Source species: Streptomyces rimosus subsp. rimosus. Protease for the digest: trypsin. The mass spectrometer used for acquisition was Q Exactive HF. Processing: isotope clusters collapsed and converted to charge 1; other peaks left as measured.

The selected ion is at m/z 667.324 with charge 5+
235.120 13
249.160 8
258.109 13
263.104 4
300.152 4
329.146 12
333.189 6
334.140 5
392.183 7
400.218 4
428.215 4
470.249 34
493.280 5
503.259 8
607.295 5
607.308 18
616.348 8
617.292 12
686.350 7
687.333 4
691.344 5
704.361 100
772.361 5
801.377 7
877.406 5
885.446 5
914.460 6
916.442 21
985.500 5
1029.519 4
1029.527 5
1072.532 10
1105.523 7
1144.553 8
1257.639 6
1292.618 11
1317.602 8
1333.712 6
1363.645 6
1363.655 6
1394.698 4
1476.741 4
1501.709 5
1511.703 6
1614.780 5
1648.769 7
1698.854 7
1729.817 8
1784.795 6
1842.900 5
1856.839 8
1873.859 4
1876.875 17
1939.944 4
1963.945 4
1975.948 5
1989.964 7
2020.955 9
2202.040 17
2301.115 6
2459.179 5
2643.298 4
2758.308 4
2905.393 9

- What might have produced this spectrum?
  GAEAVFDALTSHLGPEDEVHIDIPDPHHSAR, probability 0.99

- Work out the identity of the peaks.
  333.189 [y3], 470.249 [y4], 607.308 [y5], 704.361 [y6], 916.442 [y8], 1029.519 [y9], 1144.553 [y10], 1257.639 [y11], 1394.698 [y12], 1963.945 [y17], 2020.955 [y18], 2459.179 [y22], 2643.298 [y24], 2758.308 [y25], 2905.393 [y26], 258.109 [b3], 329.146 [b4], 428.215 [b5], 1363.655 [b26++], 686.350 [y6-H2O], 687.333 [y6-NH3], 801.377 [y7-H2O], 1476.741 [y13-NH3], 400.218 [a5], 235.120 [int(PH)], 263.104 [int(FD)], 334.140 [int(FDA)]

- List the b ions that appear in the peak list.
  b3, b4, b5 and b26.